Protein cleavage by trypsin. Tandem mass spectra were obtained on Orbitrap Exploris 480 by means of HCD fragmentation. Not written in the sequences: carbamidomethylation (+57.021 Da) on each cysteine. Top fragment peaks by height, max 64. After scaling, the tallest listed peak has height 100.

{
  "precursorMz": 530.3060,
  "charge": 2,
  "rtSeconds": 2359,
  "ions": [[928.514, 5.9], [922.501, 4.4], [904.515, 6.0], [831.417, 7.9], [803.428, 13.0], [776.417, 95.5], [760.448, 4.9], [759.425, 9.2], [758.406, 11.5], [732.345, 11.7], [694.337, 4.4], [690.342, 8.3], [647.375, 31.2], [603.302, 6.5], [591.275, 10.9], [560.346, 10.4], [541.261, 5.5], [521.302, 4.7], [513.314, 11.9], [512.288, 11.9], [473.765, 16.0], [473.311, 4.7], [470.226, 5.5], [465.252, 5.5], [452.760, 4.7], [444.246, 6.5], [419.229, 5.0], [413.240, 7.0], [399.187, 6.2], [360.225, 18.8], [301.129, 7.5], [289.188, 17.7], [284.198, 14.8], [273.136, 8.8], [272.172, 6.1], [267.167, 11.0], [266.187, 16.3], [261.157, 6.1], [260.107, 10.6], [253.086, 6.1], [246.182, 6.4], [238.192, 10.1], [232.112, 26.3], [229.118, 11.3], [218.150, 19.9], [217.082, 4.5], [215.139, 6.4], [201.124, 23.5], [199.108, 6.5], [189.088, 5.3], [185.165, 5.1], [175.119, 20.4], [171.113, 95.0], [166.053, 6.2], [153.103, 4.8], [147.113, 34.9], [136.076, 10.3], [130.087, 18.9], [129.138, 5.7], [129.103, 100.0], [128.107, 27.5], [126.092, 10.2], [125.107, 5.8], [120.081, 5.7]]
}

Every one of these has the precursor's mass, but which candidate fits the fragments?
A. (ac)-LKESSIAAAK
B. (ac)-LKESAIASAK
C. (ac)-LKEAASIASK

A, peptide (ac)-LKESSIAAAK.

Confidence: 85%
Ion assignments: 129.10 y1-H2O | 776.42 y8 | 147.11 y1 | 647.38 y7 | 128.11 a1 | 201.12 y2-NH3 | 218.15 y2 | 130.09 y1-NH3 | 360.23 y4 | 289.19 y3 | 266.19 b2-H2O | 284.20 b2 | 758.41 y8-H2O | 560.35 y6 | 413.24 b3 | 444.25 y9-NH3++ | 904.52 y9 | 189.09 internal ES-CO | 521.30 precursor-H2O++ | 473.31 y5 | 452.76 y9++ | 217.08 internal ES